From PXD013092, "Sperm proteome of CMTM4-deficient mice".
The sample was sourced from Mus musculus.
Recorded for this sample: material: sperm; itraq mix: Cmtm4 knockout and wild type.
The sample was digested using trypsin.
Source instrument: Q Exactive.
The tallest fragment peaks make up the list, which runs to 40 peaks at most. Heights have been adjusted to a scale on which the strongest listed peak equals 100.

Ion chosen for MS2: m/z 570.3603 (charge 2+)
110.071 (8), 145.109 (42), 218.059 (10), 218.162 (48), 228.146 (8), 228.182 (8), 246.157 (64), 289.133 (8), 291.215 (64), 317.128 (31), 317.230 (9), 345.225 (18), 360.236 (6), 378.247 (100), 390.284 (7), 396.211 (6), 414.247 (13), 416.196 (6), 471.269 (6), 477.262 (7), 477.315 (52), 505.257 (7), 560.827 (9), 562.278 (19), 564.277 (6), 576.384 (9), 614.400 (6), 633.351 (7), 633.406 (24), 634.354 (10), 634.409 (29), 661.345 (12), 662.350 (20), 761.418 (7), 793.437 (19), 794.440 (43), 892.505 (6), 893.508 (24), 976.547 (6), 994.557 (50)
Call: (+144.10)-NHIQLVK(+144.10) (90%)
Modifications: an iTRAQ 4-plex tag on the N-terminus and an iTRAQ 4-plex tag on K7; Monoisotopic mass: 1138.7066 Da; Error: -0.5 ppm; Explained intensity: 16%; Backbone bonds with an ion: 3 of 6; From protein: Diablo IAP-binding mitochondrial protein (Diablo, Q9JIQ3); Precursor neutral mass: 1138.706 Da; Order not shown by the fragments: N1-H2, I3-L5
Peak annotations: {"110.071": "imm H", "145.109": "intact tag", "291.215": "y1", "390.284": "y2", "396.211": "b2", "614.400": "y4-NH3"}